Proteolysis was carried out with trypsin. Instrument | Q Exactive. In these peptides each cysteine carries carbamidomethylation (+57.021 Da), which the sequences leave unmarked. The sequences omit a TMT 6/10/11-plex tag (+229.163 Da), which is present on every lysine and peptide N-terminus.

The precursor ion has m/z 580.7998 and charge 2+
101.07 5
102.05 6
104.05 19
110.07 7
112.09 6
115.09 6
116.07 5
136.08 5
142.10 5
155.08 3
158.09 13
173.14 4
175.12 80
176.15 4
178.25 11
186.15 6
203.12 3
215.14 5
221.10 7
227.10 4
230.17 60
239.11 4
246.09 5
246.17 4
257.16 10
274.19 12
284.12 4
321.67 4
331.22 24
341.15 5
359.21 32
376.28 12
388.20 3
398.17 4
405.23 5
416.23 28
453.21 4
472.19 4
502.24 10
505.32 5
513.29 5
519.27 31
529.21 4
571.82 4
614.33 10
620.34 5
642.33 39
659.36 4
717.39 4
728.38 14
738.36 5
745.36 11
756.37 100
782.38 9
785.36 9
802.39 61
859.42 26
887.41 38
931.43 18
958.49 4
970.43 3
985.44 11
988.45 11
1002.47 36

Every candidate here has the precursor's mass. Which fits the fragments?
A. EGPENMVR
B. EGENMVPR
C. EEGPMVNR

Option A, EGPENMVR. Count of matched b and y ions: 12 for A, 5 for B and 5 for C.

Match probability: 0.99
Annotated peaks: 102.05 Imm-E, 104.05 Imm-M, 112.09 Imm-R-17, 158.09 y1-17, 175.12 y1, 227.10 internal PE, 230.17 whole tag, 246.09 internal NM, 257.16 y2-17, 274.19 y2, 284.12 internal GPE, 331.22 a1, 341.15 internal PEN, 359.21 b1, 388.20 y3-17, 398.17 internal GPEN, 405.23 y3, 416.23 b2, 472.19 internal PENM, 502.24 y4-17, 513.29 b3, 519.27 y4, 614.33 a4, 642.33 b4, 728.38 a5, 738.36 b5-18, 745.36 y6, 756.37 b5, 785.36 y7-17, 802.39 y7, 859.42 a6, 887.41 b6